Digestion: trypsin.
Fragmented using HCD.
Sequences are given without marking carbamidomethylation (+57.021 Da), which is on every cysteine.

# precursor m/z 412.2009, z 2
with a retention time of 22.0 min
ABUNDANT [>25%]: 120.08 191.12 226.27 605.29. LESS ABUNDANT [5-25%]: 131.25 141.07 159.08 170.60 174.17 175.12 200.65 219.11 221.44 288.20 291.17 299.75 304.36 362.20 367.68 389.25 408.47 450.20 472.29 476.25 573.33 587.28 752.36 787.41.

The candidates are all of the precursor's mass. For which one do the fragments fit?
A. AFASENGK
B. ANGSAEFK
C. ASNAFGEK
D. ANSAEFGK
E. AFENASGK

Answer: E, AFENASGK. How many b and y ions does each candidate match? 3 for A, 1 for B, 2 for C, 1 for D and 6 for E.

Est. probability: 99%
Matched peaks: F immonium at 120.08 | int(AS-H2O) at 141.07 | int(AS) at 159.08 | a2 at 191.12 | b2 at 219.11 | y3 at 291.17 | y4 at 362.20 | y7-H2O++ at 367.68 | y5 at 476.25 | y6-H2O at 587.28 | y6 at 605.29 | y7 at 752.36